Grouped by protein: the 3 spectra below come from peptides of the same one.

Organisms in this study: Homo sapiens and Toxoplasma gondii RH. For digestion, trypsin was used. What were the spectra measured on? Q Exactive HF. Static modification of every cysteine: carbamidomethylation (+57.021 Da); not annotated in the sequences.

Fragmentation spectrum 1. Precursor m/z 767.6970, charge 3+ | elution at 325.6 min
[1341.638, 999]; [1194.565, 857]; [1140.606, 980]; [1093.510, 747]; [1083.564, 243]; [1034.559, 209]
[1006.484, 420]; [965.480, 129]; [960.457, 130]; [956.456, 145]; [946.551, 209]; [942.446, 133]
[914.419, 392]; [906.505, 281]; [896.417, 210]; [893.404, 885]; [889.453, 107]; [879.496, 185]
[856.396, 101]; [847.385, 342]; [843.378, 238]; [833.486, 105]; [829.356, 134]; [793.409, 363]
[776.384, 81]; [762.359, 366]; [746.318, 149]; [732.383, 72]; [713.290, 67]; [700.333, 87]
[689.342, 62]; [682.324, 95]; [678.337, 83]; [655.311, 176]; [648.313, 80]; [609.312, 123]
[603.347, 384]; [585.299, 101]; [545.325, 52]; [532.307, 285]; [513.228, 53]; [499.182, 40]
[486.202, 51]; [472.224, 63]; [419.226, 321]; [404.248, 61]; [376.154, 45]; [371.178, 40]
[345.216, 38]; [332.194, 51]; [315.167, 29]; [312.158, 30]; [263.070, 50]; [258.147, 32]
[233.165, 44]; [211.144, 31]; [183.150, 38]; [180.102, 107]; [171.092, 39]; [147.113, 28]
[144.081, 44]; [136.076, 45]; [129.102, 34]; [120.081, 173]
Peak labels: 120.081 = immonium F; 129.102 = y1-H2O; 147.113 = y1; 183.150 = int. PI-CO; 211.144 = int. PI; 258.147 = y2-H2O; 263.070 = int. M(ox)D; 312.158 = b3-CH4SO; 376.154 = b3; 404.248 = y3; 472.224 = int. PICT; 486.202 = int. DPIC; 648.313 = y5; 682.324 = b6-CH4SO; 746.318 = b6; 762.359 = y6; 829.356 = b7-H2O; 847.385 = b7; 893.404 = y7; 942.446 = b8-H2O; 960.457 = b8; 1006.484 = y8; 1093.510 = y9; 1194.565 = y10; 1341.638 = y11
ID: IM(ox)DPICTLFTSIMNDEKEK - 99%

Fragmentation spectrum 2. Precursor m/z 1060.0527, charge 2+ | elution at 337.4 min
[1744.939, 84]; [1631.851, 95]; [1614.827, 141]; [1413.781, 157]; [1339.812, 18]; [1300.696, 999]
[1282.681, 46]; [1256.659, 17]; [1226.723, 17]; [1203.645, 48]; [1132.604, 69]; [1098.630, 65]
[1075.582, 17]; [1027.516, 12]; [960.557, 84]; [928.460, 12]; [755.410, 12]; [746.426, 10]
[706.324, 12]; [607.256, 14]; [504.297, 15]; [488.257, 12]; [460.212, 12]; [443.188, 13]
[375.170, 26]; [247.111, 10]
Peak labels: 247.111 = b2; 375.170 = b3; 488.257 = b4; 504.297 = y4; 607.256 = int. M(ox)QLW(diox); 706.324 = b5; 746.426 = y6; 755.410 = b6-CH4SO; 960.557 = y8; 1075.582 = y9; 1132.604 = y10; 1203.645 = y11; 1282.681 = y12-H2O; 1300.696 = y12; 1413.781 = y13; 1614.827 = y14-NH3; 1631.851 = y14; 1744.939 = y15
ID: VM(ox)QLW(diox)LPAGDTLLEMVVR - 90%

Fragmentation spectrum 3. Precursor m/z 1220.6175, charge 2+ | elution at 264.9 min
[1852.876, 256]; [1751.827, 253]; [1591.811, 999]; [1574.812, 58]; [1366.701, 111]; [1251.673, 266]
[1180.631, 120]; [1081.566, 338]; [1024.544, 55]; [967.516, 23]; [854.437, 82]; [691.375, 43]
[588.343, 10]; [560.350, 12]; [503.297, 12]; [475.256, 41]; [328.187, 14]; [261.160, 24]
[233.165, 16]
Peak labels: 233.165 = a2; 261.160 = b2; 328.187 = int. LVD; 475.256 = b4; 503.297 = y4; 588.343 = b5; 691.375 = y6; 854.437 = y7; 967.516 = y8; 1024.544 = y9; 1081.566 = y10; 1180.631 = y11; 1251.673 = y12; 1366.701 = y13; 1591.811 = y15; 1751.827 = y16; 1852.876 = y17
ID: FLVDITCPQDAVGGIYSTLNTR - 99%

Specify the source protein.
Elongation factor 2, putative (BN1205_043820, B6KID3, Toxoplasma gondii).

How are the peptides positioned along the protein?
IMDPICTLFTSIMNDEKEK (267-285), VMQLWLPAGDTLLEMVVR (313-330), FLVDITCPQDAVGGIYSTLNTR (719-740).

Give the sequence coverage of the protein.
Sequence coverage is 7% (59 of 832 residues).